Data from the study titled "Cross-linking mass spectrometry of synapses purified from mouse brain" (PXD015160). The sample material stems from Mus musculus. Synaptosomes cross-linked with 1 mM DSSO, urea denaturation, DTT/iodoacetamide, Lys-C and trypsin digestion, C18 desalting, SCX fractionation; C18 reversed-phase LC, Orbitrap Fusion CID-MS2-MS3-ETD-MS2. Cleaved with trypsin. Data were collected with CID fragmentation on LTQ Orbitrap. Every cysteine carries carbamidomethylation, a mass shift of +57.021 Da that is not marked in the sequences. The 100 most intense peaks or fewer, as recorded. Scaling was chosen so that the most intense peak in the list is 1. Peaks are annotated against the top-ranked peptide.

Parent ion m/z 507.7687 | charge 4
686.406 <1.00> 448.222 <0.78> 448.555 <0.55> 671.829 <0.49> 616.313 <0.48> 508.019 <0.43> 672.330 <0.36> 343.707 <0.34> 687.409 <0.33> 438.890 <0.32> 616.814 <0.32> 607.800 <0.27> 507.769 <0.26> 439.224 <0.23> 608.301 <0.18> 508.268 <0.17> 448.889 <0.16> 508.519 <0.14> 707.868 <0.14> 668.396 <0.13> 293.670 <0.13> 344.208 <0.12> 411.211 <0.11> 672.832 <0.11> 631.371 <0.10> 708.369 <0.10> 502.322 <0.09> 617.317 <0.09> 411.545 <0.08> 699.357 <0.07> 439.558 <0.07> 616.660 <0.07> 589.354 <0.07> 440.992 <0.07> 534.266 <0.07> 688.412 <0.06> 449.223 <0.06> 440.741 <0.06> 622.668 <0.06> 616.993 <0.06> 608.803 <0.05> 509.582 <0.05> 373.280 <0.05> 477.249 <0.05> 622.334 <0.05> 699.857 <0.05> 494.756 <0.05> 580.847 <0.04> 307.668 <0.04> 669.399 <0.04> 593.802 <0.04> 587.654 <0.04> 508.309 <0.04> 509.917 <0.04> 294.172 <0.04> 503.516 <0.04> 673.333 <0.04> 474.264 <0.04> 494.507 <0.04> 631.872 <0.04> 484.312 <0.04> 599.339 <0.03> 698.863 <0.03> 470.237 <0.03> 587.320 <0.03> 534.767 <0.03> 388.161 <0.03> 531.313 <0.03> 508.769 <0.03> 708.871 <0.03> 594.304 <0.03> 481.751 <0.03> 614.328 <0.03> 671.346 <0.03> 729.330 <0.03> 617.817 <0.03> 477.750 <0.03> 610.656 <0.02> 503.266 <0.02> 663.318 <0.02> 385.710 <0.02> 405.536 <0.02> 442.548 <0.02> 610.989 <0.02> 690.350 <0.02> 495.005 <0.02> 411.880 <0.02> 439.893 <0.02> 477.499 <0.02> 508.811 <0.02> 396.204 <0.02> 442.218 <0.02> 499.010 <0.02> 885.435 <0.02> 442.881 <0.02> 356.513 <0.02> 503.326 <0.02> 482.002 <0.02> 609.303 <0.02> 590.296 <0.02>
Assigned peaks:
- b_5 2+, 307.67
- y_6 2+, 343.71
- y_6 2+ isotope, 344.21
- b_9 3+, 356.51
- y_3, 373.28
- b_3, 388.16
- b_10 3+, 405.54
- b_11 3+, 448.22
- b_11 3+ isotope, 448.56
- b_11 3+ 2nd isotope, 448.89
- b_11 3+ 3rd isotope, 449.22
- b_8 2+, 470.24
- y_4-H2O, 484.31
- y_4, 502.32
- precursor-H2O 4+, 503.27
- y_4 isotope, 503.33
- precursor-NH3 4+, 503.52
- precursor 4+, 507.77
- precursor 4+ isotope, 508.02
- precursor 4+ 2nd isotope, 508.27
- precursor 4+ 3rd isotope, 508.52
- b_13 3+, 509.58
- b_13 3+ isotope, 509.92
- b_9 2+, 534.27
- b_9 2+ isotope, 534.77
- y_5, 589.35
- b_15 3+, 590.30
- b_10 2+, 607.80
- b_10 2+ isotope, 608.30
- b_10 2+ 2nd isotope, 608.80
- b_10 2+ 3rd isotope, 609.30
- b_5, 614.33
- y_16 3+, 622.33
- y_16 3+ isotope, 622.67
- b_11-NH3 2+, 663.32
- y_6-H2O, 668.40
- y_6-H2O isotope, 669.40
- b_11 2+, 671.83
- b_11 2+ isotope, 672.33
- b_11 2+ 2nd isotope, 672.83
- b_11 2+ 3rd isotope, 673.33
- y_6, 686.41
- y_6 isotope, 687.41
- y_6 2nd isotope, 688.41
- y_12-H2O 2+, 698.86
- y_12-NH3 2+, 699.36
- y_12-NH3 2+ isotope, 699.86
- y_12 2+, 707.87
- y_12 2+ isotope, 708.37
- y_12 2+ 2nd isotope, 708.87
ID: YSHLITSHQFQPSELIK (99%)
Formula: C93H142N24O27
Intensity explained: 69%
Cleavages seen: 11 of 16
Protein's organism: Mus musculus
Order not shown by the fragments: S2-H3, T6-H8, I16-K17